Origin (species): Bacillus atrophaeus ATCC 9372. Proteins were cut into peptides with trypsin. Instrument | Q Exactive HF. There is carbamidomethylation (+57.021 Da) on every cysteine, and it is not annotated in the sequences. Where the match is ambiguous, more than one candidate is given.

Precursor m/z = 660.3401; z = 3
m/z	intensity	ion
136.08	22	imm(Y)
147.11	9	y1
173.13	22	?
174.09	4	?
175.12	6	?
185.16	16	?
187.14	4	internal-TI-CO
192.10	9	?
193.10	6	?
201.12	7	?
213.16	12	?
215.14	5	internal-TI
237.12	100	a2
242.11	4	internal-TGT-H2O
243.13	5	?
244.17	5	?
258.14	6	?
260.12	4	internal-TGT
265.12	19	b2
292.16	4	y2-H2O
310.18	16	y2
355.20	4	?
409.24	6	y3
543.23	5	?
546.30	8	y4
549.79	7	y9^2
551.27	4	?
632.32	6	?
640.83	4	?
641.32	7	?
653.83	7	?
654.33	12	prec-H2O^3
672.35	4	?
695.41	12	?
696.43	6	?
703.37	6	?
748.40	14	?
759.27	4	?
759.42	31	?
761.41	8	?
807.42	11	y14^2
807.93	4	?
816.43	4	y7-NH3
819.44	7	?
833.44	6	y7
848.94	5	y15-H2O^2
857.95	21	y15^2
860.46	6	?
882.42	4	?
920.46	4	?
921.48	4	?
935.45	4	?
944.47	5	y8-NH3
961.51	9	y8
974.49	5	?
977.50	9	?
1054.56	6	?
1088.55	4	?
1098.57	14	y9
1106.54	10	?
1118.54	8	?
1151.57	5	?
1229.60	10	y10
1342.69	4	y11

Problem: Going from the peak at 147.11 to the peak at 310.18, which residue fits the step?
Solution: Between the peaks lies a gap of 163.07, matching tyrosine (Y), for which the residue mass is 163.06.

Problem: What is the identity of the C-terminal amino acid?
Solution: Lysine, symbol K.

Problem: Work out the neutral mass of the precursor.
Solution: Using (m/z − 1.00728) × 3, the mass is 1977.998 Da.

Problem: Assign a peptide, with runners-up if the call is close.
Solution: TYTGTILMHQTSVHVYK (99%)

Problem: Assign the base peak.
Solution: m/z 237.12: a2, the first 2 residues (TY), charge 1+, minus CO.

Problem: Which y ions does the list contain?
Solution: y1, y2, y3, y4, y7, y8, y9, y10, y11, y14 and y15.

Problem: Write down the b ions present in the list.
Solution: b2.